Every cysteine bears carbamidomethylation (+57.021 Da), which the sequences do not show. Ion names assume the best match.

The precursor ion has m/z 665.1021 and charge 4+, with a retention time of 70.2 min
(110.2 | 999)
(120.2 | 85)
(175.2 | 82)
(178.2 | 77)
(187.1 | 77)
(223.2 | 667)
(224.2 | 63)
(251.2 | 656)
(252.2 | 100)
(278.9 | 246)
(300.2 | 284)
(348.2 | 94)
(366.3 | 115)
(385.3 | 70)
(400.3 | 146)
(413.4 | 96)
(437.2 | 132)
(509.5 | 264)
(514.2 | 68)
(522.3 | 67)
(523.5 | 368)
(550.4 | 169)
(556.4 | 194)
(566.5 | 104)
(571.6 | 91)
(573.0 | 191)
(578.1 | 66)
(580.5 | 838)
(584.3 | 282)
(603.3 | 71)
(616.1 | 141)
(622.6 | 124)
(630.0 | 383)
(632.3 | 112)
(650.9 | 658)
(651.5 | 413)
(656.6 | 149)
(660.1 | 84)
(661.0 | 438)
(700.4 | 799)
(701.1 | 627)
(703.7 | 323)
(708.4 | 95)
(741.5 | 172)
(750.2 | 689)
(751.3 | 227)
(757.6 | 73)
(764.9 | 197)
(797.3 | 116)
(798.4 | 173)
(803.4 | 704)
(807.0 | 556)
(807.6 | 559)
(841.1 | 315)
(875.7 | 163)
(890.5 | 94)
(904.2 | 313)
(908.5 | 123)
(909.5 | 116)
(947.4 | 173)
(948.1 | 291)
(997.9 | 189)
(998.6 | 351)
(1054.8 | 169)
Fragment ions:
mz,ion
175.2,y(1)
400.3,y(4)
556.4,y(5)
278.9,y(5)++
573.0,y(10)++
622.6,y(11)++
650.9,y(12)++
700.4,y(13)++
750.2,y(14)++
807.0,y(15)++
875.7,y(16)++
584.3,y(16)+++
904.2,y(17)++
603.3,y(17)+++
947.4,y(18)++
632.3,y(18)+++
997.9,y(19)++
1054.8,y(20)++
703.7,y(20)+++
764.9,y(22)+++
803.4,y(23)+++
841.1,y(24)+++
251.2,b(2)
366.3,b(3)
437.2,b(4)
550.4,b(5)
908.5,b(9)
523.5,b(10)++
580.5,b(11)++
630.0,b(12)++
757.6,b(15)++
578.1,y(16)-H2O+++
348.2,b(3)-H2O
890.5,b(9)-H2O
223.2,a(2)
522.3,a(5)
110.2,H immonium
120.2,F immonium
Match: HLDALLTSGHNVVGVFTQPDRPAGR
Probability: 99%
Formula: C116H185N37O35
Calculated mass: 2656.3834 Da
Mass error: -1.5 ppm
Intensity explained: 69%
Backbone bonds with an ion: 18 of 24

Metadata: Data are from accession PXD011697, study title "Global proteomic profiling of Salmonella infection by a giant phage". Experimental condition: organism: Salmonella enterica serovar Typhimurium; material: cells; medium: M9CA medium with glucose. The protease used was trypsin. Instrument for these spectra: Orbitrap Fusion Lumos. Fragment m/z values are accurate only to about 0.5.